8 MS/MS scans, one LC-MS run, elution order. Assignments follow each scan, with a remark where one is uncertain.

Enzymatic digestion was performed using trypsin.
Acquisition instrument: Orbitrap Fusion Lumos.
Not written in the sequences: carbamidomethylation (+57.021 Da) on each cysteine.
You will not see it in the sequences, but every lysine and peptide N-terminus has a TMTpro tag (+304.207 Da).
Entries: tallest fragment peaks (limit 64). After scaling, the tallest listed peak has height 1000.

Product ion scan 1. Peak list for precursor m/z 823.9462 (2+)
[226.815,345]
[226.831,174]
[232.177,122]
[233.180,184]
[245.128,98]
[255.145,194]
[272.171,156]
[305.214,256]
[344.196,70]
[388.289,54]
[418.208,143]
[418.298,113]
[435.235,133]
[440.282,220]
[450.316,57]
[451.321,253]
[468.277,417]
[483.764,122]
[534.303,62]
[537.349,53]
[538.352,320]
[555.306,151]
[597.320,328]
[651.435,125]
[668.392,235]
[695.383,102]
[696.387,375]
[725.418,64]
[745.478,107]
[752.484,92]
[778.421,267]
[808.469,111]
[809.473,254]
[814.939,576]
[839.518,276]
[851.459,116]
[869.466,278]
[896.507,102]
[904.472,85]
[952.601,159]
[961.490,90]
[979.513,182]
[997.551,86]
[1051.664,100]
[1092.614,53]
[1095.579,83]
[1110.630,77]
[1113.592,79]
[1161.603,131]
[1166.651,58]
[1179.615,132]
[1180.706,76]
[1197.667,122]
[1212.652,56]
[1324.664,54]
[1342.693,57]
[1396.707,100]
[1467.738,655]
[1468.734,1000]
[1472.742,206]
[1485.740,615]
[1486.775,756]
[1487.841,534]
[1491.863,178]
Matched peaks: no ion series assigned
Ranked matches: no confident match

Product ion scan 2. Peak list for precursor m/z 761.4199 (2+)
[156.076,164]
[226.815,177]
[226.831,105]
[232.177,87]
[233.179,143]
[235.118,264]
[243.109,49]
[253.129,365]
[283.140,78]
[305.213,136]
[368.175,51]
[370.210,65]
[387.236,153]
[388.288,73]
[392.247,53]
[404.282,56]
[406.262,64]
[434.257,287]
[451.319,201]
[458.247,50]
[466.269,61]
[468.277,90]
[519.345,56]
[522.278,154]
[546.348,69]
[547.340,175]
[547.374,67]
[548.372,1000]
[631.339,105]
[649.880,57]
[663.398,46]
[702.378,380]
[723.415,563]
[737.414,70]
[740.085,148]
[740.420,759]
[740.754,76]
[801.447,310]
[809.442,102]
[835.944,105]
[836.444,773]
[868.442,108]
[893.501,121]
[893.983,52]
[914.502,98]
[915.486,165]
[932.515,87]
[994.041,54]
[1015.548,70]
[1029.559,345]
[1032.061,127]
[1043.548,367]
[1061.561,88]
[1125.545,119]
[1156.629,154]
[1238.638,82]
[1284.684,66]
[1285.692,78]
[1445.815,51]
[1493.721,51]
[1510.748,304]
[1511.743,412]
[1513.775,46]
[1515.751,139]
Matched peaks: 156.076 = y1 +H | 253.129 = y2 +P | 468.277 = b1 +Y | 631.339 = b2 +Y | 702.378 = b3 +A | 801.447 = b4 +V | 915.486 = b5 +N | 1043.548 = b6 +Q | 1156.629 = b7 +I | 235.118 = y2-H2O | 1015.548 = a6 | 305.213 = tag ion
Ranked matches:
1. YYAVNQIIPH	99%
Error: -3.9 ppm | Explained intensity: 23% | Bond coverage: 9 of 9 | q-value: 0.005

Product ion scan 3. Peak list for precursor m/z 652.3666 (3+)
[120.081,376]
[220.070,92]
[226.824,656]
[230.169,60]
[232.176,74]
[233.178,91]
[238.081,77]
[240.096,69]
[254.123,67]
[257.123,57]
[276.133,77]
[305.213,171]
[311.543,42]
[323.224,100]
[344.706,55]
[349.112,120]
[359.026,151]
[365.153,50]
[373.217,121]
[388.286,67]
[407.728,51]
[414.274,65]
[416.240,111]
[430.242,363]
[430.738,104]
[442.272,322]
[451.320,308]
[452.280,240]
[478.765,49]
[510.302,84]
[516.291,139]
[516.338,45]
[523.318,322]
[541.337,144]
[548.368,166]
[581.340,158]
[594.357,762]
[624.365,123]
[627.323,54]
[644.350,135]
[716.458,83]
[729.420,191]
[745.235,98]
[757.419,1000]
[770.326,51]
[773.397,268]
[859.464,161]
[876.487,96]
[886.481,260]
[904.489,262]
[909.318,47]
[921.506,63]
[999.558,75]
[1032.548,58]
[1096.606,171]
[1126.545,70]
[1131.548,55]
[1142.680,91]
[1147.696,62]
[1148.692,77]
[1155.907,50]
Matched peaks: 516.291 = y4 | 644.350 = y5 +Q | 773.397 = y6 +Q[Deamidated] | 886.481 = y7 +I | 999.558 = y8 +L | 1096.606 = y9 +P | 757.419 = y13²⁺ | 442.272 = b1 +H | 541.337 = b2 +V | 344.706 = b3²⁺ +F | 373.217 = b4²⁺ +G | 859.464 = b5 +N | 430.242 = b5²⁺ | 478.765 = b6²⁺ +P | 627.323 = y5-NH3 | 523.318 = b2-H2O | 414.274 = a1 | 120.081 = imm F | 305.213 = tag ion
Ranked matches:
1. HVFGNPLIQ[Deamidated]QPLMR	98%
Error: -0.2 ppm | Explained intensity: 44% | Bond coverage: 10 of 13 | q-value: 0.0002

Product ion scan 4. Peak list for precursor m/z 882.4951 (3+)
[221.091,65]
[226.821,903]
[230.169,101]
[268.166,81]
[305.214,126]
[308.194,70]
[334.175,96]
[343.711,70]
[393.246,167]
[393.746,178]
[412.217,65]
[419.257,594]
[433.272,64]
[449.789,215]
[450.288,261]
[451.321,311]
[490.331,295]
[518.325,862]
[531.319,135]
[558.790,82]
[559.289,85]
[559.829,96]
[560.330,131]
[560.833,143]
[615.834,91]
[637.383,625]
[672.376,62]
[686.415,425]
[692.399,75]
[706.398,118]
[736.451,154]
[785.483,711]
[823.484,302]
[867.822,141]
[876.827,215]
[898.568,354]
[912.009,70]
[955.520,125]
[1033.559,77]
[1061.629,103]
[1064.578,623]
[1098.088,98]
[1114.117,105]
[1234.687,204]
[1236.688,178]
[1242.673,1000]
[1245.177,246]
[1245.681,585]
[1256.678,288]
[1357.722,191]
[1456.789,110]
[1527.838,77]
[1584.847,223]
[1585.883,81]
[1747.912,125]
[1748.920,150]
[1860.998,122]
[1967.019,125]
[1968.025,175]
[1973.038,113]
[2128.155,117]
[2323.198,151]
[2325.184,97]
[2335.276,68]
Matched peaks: no ion series assigned
Ranked matches: unassigned

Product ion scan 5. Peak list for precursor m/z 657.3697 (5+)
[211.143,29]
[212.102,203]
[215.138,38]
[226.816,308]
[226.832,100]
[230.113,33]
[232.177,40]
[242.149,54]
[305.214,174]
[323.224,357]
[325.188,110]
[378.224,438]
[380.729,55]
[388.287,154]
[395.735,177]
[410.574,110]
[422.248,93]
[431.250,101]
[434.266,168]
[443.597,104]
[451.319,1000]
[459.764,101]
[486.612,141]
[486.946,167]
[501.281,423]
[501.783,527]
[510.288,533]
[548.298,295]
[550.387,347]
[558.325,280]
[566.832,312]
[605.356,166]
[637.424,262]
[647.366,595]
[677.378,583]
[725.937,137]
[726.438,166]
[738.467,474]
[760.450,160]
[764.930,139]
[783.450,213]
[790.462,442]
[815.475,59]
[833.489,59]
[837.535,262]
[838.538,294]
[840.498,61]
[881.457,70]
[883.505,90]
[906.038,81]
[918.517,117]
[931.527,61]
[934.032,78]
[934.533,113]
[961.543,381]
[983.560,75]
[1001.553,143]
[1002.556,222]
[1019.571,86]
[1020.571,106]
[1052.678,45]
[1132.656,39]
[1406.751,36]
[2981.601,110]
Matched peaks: 790.462 = b4 | 395.735 = b4²⁺ | 918.517 = b5 +Q | 459.764 = b5²⁺ | 1019.571 = b6 +T | 510.288 = b6²⁺ | 1132.656 = b7 +I | 566.832 = b7²⁺ | 1001.553 = b6-H2O | 501.281 = b6-H2O²⁺ | 501.783 = b6-H2O²⁺ M+1 | 1002.556 = b6-H2O M+1 | 1020.571 = b6 M+1
Ranked matches:
1. NSRQQTILQMVIDQGQVSVTDLAK picked at isotope +2	60%

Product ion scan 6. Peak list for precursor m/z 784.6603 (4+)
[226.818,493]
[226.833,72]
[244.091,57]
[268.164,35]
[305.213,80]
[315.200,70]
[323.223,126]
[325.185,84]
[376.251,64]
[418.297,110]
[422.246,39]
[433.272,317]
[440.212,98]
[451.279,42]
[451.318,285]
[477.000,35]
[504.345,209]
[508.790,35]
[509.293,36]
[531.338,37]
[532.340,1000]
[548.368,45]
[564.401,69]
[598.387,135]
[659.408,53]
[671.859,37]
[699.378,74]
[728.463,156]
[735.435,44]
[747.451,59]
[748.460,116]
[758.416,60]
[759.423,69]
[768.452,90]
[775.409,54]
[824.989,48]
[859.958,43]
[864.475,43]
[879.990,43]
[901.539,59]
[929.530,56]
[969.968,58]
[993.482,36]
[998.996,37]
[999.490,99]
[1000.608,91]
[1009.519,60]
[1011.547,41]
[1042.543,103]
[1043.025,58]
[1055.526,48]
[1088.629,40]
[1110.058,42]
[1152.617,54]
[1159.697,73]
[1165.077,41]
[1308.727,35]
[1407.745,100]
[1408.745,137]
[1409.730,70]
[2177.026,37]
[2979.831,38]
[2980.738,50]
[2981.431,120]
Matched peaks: 451.318 = y1 +K | 598.387 = y2 +F | 758.416 = y3 +C | 418.297 = b1 +L | 735.435 = b4 +GPY | 864.475 = b5 +E | 1011.547 = b6 +F | 998.996 = b15²⁺ | 1055.526 = b16²⁺ +I | 305.213 = tag ion | 759.423 = y3 M+1 | 999.490 = b15²⁺ M+1
Ranked matches:
1. LGPYEFICTGRPDEGIPAVCFK picked at isotope +1	90%
Explained intensity: 17% | Bond coverage: 9 of 21 | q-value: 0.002

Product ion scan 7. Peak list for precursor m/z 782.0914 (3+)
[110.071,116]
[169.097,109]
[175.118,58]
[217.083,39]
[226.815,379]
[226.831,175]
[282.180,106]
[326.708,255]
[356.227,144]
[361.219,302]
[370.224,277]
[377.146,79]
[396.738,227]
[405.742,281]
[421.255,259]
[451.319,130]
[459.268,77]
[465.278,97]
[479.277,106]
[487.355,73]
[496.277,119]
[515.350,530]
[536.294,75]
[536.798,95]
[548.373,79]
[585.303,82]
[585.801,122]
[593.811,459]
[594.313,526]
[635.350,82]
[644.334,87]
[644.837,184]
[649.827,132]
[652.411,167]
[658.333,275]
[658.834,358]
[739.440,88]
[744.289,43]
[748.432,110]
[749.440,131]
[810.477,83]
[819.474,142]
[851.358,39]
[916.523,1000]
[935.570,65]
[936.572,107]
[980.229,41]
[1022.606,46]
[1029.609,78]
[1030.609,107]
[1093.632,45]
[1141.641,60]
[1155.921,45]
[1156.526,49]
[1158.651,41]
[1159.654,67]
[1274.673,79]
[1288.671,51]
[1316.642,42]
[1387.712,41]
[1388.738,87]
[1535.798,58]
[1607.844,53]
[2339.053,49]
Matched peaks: 175.118 = y1 +R | 421.255 = y3 +VF | 635.350 = y5 +VD | 748.432 = y6 +I | 819.474 = y7 +A | 916.523 = y8 +P | 1029.609 = y9 +I | 1158.651 = y10 +E | 1387.712 = y12 +ND | 515.350 = b2 +PL | 652.411 = b3 +H | 326.708 = b3²⁺ | 739.440 = b4 +S | 370.224 = b4²⁺ | 810.477 = b5 +A | 405.742 = b5²⁺ | 479.277 = b6²⁺ +F | 536.294 = b7²⁺ +N | 593.811 = b8²⁺ +D | 658.333 = b9²⁺ +E | 361.219 = b4-H2O²⁺ | 396.738 = b5-H2O²⁺ | 585.303 = b8-NH3²⁺ | 487.355 = a2 | 169.097 = PA internal | 282.180 = IPA internal | 377.146 = FND internal | 496.277 = PAIVD internal | 110.071 = imm H | 536.798 = b7²⁺ M+1 | 594.313 = b8²⁺ M+1 | 658.834 = b9²⁺ M+1
Ranked matches:
1. PLHSAFNDEIPAIVDVFR	99%
Error: -1.0 ppm | Explained intensity: 69% | Bond coverage: 14 of 17 | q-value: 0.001

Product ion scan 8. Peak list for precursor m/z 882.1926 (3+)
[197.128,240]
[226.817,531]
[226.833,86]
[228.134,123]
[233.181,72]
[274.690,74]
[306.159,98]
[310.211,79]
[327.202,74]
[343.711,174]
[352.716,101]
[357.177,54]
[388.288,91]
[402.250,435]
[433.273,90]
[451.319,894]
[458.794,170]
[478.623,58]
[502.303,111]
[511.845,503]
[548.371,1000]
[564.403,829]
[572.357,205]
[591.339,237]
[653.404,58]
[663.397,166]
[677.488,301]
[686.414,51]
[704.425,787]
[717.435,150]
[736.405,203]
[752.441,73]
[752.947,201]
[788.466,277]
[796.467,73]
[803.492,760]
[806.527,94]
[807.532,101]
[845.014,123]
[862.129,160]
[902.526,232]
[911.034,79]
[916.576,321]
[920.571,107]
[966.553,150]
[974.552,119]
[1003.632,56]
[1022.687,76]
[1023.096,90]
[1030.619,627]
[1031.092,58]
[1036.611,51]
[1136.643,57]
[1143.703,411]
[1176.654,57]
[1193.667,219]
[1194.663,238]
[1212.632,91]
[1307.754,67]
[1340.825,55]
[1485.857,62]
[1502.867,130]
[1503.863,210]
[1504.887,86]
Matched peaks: 433.273 = b1 +Q | 704.425 = b4 +IAS | 803.492 = b5 +V | 916.576 = b6 +L | 1030.619 = b7 +N | 1143.703 = b8 +I | 686.414 = b4-H2O | 327.202 = VLN internal
Ranked matches:
1. QIASVLNISEQ[Deamidated]TVKVHIR	60%